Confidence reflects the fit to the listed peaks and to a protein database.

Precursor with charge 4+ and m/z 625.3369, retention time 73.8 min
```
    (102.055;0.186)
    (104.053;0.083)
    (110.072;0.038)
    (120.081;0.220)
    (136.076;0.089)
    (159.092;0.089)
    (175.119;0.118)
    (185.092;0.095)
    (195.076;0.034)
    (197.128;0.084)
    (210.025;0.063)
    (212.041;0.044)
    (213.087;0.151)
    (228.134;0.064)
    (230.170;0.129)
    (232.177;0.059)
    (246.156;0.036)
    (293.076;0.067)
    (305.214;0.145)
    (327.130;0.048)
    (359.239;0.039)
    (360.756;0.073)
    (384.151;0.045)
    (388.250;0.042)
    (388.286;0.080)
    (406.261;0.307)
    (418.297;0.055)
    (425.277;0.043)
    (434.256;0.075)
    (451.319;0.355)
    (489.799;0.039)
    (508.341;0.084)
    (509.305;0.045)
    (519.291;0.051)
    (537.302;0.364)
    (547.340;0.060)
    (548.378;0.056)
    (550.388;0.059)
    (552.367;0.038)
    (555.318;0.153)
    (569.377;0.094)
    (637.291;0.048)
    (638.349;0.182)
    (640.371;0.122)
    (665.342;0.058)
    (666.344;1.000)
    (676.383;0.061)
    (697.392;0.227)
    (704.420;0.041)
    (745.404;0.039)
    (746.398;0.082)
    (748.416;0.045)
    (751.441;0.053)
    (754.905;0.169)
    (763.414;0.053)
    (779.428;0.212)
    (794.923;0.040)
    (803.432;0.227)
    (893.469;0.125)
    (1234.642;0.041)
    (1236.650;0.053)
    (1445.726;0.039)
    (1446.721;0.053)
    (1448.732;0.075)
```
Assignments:
y1 451.32
y3++ 360.76
y4++ 425.28
y5++ 489.80
y6++ 555.32
y8++ 640.37
y9++ 697.39
y10++ 754.91
y11++ 803.43
b1 406.26
b2 537.30
b3 666.34
b4 779.43
b5 893.47
y10-NH3++ 746.40
y11-NH3++ 794.92
b2-H2O 519.29
a2 509.31
a3 638.35
int PD-CO 185.09
int PD 213.09
int IN 228.13
int NPD 327.13
int PDNG 384.15
immonium E 102.06
immonium M 104.05
tag ion 305.21
Best match: [+304.2071]-TMEINPDNGIMEELRK[+304.2071] 99%
Modifications: a TMTpro tag on the N-terminus and a TMTpro tag on K16; Elemental formula: C94[13C]14H182N24[15N]4O34S2; Monoisotopic mass: 2497.3166 Da; Neutral mass: 2497.318 Da

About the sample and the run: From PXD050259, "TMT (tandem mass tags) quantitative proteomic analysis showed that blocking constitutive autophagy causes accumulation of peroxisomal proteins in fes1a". The sample originates from Arabidopsis thaliana. Experimental condition: material: seedlings; medium: MS solid medium. Digested with trypsin. Peptides were fragmented with HCD and the spectra were recorded on Q Exactive HF.